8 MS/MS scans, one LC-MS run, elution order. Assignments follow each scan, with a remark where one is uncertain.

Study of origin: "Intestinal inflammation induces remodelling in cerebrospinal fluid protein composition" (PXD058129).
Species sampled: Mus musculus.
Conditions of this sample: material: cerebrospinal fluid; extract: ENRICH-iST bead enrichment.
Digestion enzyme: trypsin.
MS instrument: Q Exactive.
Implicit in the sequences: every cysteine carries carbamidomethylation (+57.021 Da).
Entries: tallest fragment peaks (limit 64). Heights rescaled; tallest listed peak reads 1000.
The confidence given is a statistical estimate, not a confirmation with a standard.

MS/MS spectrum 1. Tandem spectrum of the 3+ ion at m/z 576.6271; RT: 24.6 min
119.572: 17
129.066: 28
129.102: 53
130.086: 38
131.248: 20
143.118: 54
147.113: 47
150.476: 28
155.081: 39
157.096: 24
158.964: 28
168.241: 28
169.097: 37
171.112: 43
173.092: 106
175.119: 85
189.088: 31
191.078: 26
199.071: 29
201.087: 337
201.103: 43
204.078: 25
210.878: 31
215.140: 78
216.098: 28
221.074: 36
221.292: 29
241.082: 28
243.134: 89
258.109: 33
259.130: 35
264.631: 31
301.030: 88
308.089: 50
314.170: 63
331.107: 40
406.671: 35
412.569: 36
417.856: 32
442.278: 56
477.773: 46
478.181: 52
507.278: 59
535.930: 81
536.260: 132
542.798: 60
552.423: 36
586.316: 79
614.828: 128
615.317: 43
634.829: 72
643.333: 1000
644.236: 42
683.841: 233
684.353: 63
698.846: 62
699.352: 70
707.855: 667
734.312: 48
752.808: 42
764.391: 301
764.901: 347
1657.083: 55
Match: AELEGGSASEGAARPVAR, 0.99
Precursor error: -0.2 ppm
Labelled peaks: {"175.119": "y1 +R", "442.278": "y4 +PVA", "507.278": "y10^2", "542.798": "y11^2 +A", "586.316": "y12^2 +S", "614.828": "y13^2 +G", "643.333": "y14^2 +G", "707.855": "y15^2 +E", "764.391": "y16^2 +L", "201.087": "b2 +AE", "314.170": "b3 +L", "634.829": "y14-NH3^2", "698.846": "y15-H2O^2", "699.352": "y15-NH3^2", "173.092": "a2", "129.066": "int. GA", "143.118": "int. VA-CO", "171.112": "int. VA", "215.140": "int. EL-CO", "216.098": "int. GSA", "243.134": "int. EL", "258.109": "int. EGA"}

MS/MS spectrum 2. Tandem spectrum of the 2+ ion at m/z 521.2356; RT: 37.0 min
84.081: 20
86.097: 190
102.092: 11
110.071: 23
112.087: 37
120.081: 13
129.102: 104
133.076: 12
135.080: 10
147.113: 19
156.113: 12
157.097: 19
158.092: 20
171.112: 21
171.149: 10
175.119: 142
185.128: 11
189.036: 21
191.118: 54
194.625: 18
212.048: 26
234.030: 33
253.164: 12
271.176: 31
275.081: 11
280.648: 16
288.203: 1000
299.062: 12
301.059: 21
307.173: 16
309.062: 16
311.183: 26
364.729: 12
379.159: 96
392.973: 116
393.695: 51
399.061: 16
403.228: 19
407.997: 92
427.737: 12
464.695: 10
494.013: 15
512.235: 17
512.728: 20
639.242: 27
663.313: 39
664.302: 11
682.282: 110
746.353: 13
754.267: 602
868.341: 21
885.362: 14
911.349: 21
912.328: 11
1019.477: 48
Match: LGADMEDLR with a sodium ion in place of a proton (+21.982 Da) (unlocalised), 0.90
Labelled peaks: {"175.119": "y1 +R", "288.203": "y2 +L", "403.228": "y3 +D", "663.313": "y5 +ME", "464.695": "y8^2 +GAD(na)", "171.112": "b2 +LG", "379.159": "b4 +AD(na)", "639.242": "b6 +ME", "754.267": "b7 +D", "158.092": "y1-NH3", "271.176": "y2-NH3", "911.349": "y8-NH3", "512.235": "parent-H2O^2", "86.097": "imm(L/I)", "112.087": "imm(R-NH3)"}

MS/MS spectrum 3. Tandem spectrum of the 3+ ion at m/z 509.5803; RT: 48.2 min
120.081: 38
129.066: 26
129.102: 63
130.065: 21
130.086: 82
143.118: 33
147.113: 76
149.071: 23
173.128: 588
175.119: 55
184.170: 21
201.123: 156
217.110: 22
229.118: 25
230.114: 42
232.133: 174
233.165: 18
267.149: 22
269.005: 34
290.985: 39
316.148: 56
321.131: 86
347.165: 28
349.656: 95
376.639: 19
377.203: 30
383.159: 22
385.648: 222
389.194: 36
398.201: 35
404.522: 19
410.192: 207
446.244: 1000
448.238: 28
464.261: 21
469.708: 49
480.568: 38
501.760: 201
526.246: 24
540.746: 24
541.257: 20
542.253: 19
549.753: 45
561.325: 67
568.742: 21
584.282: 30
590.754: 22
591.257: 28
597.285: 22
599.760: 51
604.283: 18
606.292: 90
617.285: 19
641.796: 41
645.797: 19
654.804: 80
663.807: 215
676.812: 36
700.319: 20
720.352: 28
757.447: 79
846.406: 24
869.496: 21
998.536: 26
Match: SLDLSTDPVLATEK, carrying a calcium ion in place of two protons (+37.947 Da) at an undetermined site, 0.90
Labelled peaks: {"147.113": "y1 +K", "377.203": "y3 +TE", "448.238": "y4 +A", "561.325": "y5 +L", "757.447": "y7 +PV", "549.753": "y10^2 +STD(ca)", "606.292": "y11^2 +L", "663.807": "y12^2 +D", "720.352": "y13^2 +L", "480.568": "y13^3", "201.123": "b2 +SL", "316.148": "b3 +D", "129.102": "y1-H2O", "130.086": "y1-NH3", "540.746": "y10-H2O^2", "597.285": "y11-H2O^2", "654.804": "y12-H2O^2", "173.128": "a2"}

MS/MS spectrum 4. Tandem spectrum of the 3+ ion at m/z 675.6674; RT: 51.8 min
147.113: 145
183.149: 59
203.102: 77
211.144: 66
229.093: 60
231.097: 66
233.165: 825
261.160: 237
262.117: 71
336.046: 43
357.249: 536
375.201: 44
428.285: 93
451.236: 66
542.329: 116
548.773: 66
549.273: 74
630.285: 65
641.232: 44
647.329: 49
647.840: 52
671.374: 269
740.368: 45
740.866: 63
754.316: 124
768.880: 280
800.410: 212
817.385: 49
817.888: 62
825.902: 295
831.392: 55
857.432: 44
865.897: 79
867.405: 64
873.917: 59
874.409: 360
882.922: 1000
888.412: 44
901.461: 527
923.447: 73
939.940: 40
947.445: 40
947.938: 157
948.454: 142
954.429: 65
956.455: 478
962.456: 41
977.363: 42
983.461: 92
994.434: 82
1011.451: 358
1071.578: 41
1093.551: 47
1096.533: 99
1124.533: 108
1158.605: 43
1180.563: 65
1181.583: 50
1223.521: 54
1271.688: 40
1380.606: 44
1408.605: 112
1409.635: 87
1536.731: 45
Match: IFNNGADLSGITEENAPLK plus a sodium ion in place of a proton (+21.982 Da), site not determined, 0.90
Labelled peaks: {"147.113": "y1 +K", "357.249": "y3 +PL", "428.285": "y4 +A", "542.329": "y5 +N", "671.374": "y6 +E", "800.410": "y7 +E", "901.461": "y8 +T", "451.236": "y8^2", "1158.605": "y11 +SGI", "1271.688": "y12 +L", "740.368": "y14^2 +AD(na)", "768.880": "y15^2 +G", "825.902": "y16^2 +N", "882.922": "y17^2 +N", "956.455": "y18^2 +F", "261.160": "b2 +IF", "375.201": "b3 +N", "754.316": "b7", "867.405": "b8 +L", "954.429": "b9 +S", "1011.451": "b10 +G", "1124.533": "b11 +I", "817.385": "y16-NH3^2", "873.917": "y17-H2O^2", "874.409": "y17-NH3^2", "947.445": "y18-H2O^2", "947.938": "y18-NH3^2", "233.165": "a2", "983.461": "a10", "1096.533": "a11", "183.149": "int. PL-CO", "203.102": "int. TE-CO", "211.144": "int. PL", "229.093": "int. NN", "231.097": "int. TE", "262.117": "int. FN", "740.866": "y14^2 M+1", "817.888": "y16-NH3^2 M+1"}

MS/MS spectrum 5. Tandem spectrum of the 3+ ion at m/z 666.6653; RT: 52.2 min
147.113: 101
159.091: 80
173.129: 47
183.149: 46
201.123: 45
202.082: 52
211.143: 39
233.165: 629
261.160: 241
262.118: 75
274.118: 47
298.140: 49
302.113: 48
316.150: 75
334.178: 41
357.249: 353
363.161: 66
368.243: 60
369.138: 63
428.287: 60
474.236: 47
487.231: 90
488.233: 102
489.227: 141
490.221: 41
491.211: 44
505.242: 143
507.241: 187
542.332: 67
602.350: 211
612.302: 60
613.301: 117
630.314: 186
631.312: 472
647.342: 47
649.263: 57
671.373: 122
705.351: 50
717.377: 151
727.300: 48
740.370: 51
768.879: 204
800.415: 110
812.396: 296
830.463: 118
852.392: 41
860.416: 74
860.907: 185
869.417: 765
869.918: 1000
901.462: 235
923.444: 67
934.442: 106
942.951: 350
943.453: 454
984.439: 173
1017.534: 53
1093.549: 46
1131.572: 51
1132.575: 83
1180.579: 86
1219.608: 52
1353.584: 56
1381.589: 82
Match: not identified

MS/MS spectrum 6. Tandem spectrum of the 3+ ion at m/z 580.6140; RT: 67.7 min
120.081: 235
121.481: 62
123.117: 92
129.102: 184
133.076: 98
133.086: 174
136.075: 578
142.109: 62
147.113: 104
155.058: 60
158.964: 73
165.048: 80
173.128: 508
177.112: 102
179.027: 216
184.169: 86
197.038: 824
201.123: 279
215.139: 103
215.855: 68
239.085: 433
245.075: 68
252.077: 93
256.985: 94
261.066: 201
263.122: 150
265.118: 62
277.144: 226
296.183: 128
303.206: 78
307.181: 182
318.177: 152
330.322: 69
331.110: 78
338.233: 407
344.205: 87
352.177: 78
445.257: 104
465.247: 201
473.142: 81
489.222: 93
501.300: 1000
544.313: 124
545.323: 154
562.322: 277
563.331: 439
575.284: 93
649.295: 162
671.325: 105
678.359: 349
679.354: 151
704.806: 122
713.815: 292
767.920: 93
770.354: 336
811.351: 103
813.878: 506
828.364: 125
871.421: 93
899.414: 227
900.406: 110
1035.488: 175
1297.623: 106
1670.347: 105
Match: LSIEDFTAYGGVFGNK and a sodium ion in place of a proton (+21.982 Da), position not fixed by the fragments, 0.90
Labelled peaks: {"147.113": "y1 +K", "318.177": "y3 +GN", "465.247": "y4 +F", "678.359": "y7 +GGV", "649.295": "y12^2", "713.815": "y13^2 +E", "770.354": "y14^2 +I", "813.878": "y15^2 +S", "201.123": "b2 +LS", "828.364": "b7", "899.414": "b8 +A", "129.102": "y1-H2O", "704.806": "y13-H2O^2", "173.128": "a2", "871.421": "a8", "120.081": "imm(F)", "136.075": "imm(Y)"}

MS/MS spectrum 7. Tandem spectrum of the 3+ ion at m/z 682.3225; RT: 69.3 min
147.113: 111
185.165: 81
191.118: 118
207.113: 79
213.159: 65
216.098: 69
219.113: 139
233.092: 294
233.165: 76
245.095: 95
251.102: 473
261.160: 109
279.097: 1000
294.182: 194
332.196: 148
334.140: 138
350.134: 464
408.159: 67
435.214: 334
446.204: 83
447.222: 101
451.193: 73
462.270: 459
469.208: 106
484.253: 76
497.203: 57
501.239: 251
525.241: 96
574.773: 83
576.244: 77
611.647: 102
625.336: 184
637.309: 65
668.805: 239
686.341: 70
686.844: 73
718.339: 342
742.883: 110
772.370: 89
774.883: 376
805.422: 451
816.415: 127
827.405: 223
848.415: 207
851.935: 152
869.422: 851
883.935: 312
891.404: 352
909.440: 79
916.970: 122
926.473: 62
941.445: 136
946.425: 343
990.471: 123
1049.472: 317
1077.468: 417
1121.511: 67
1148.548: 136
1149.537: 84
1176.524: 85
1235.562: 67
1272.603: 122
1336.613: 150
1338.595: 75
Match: no confident match

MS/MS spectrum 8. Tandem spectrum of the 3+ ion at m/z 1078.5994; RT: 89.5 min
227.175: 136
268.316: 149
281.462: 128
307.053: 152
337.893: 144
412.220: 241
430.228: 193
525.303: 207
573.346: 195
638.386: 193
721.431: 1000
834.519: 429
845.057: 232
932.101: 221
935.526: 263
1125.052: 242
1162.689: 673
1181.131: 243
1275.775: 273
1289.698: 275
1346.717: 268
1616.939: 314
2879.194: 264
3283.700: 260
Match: AGTSLLLSLQDGAFQNPLMISQLLPILNHK isolated at M+1, 0.55
Labelled peaks: {"721.431": "y6", "834.519": "y7 +L", "1162.689": "y10 +SQL", "1275.775": "y11 +I", "638.386": "y11^2", "1616.939": "y14 +PLM", "430.228": "b5", "412.220": "b5-H2O", "525.303": "b6-H2O", "227.175": "int. LL"}